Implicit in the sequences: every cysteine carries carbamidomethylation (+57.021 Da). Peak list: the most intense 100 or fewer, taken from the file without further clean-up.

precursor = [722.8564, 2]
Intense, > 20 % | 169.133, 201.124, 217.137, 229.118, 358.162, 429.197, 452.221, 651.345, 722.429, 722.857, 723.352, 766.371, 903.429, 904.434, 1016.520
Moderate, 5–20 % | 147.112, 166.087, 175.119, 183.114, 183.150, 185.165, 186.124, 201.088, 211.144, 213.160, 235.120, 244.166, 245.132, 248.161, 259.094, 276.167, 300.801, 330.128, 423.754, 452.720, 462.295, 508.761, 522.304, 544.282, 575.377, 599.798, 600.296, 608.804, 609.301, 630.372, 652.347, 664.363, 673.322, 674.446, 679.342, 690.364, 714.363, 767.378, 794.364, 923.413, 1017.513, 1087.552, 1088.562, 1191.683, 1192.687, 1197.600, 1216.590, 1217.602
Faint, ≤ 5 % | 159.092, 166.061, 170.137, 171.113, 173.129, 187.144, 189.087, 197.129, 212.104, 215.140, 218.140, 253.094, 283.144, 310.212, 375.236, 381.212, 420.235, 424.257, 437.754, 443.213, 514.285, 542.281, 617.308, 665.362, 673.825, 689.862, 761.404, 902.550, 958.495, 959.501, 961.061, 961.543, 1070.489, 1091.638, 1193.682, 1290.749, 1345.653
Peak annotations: 175.12 [y1 +R]; 276.17 [y2 +T]; 375.24 [y3 +V]; 522.30 [y4 +F]; 651.35 [y5 +E]; 766.37 [y6 +D]; 903.43 [y7 +H]; 452.22 [y7 2+]; 1016.52 [y8 +I]; 508.76 [y8 2+]; 1087.55 [y9 +A]; 544.28 [y9 2+]; 1216.59 [y10 +E]; 608.80 [y10 2+]; 1345.65 [y11 +E]; 673.32 [y11 2+]; 229.12 [b2 +VE]; 358.16 [b3 +E]; 429.20 [b4 +A]; 542.28 [b5 +I]; 679.34 [b6 +H]; 794.36 [b7 +D]; 923.41 [b8 +E]; 1070.49 [b9 +F]; 443.21 [y7-H2O 2+]; 599.80 [y10-H2O 2+]; 201.12 [a2]; 514.29 [a5]; 722.86 [parent 2+]; 201.09 [internal-EA]; 253.09 [internal-HD]; 259.09 [internal-EE]; 330.13 [internal-EEA]; 452.72 [y7 2+ 13C]; 600.30 [y10-H2O 2+ 13C]; 609.30 [y10 2+ 13C]; 652.35 [y5 13C]; 673.83 [y11 2+ 13C]; 767.38 [y6 13C]; 904.43 [y7 13C]; 1088.56 [y9 13C]; 1217.60 [y10 13C]
What it could be:
* VEEAIHDEFVTR 99%
Modifications: none
Molecular formula: C63H97N17O22
Error: -0.8 ppm
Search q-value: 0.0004
Source protein: 10-formyltetrahydrofolate dehydrogenase (Aldh1l2, A0A8I5ZRH3)
Taxon: Rattus norvegicus

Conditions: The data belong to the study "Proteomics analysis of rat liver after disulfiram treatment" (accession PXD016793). Sample: Rattus norvegicus. The sample: strain: Sprague-Dawley; material: liver; treatment: none (standard diet alone); dose: 0 mg/kg body weight; medium: standard diet; time: 12 weeks. Proteins were cut into peptides with trypsin. Data were collected with HCD fragmentation on Q Exactive.